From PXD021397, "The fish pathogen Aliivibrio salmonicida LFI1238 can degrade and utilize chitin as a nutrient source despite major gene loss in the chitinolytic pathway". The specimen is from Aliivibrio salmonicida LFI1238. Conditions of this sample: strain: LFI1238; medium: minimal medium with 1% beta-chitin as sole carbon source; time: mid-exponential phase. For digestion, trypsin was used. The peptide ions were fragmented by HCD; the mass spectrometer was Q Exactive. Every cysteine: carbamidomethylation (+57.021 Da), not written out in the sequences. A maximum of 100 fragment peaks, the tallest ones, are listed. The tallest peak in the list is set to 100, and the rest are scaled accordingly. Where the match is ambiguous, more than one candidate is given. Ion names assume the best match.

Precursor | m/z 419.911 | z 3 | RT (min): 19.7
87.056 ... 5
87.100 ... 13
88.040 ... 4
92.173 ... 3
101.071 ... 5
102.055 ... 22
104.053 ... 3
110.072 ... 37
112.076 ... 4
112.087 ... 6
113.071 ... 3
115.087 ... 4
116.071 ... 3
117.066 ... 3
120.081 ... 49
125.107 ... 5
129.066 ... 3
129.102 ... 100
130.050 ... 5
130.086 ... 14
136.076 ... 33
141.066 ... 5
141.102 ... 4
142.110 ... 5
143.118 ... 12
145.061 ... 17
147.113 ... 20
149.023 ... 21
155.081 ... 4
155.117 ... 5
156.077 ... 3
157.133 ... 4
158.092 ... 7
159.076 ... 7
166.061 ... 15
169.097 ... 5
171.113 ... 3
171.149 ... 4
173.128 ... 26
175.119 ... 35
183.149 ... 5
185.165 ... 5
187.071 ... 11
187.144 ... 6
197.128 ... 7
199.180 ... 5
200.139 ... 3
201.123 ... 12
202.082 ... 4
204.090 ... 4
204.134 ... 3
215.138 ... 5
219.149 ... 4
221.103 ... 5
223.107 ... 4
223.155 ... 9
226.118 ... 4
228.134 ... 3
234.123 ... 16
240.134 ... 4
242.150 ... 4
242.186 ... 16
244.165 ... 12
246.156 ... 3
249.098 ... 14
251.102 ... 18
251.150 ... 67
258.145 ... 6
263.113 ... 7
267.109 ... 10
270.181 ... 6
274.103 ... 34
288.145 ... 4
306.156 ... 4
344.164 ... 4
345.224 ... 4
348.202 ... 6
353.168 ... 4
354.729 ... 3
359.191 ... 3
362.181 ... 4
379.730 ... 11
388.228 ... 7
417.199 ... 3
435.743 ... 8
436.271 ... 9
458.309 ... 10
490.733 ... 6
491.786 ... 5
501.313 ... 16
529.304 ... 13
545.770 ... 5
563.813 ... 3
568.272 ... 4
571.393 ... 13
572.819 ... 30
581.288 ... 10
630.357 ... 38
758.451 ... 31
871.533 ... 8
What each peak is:
mz,ion
630.357,y5
175.119,y1
274.103,int(SGE)
758.451,y6
572.819,y10²⁺
173.128,a2
102.055,imm E
501.313,y4
529.304,y9²⁺
201.123,b2
379.730,y6²⁺
436.271,y7²⁺
871.533,y7
158.092,y1-NH3
388.228,y3
112.087,imm R-NH3
258.145,b3
491.786,y8-H2O²⁺
87.056,imm N
240.134,b3-H2O
563.813,y10-H2O²⁺
Putative peptide: LSGEIKELNVR, 99%
Modified residues: none; Chemical formula: C54H96N16O18; Explained intensity: 30%; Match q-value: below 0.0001; Protein match: Organic solvent efflux pump (Periplasmic linker protein component) (VSAL_I1352, B6EKF3); Precursor neutral mass: 1256.711 Da; Stretches of unproven order: N9-V10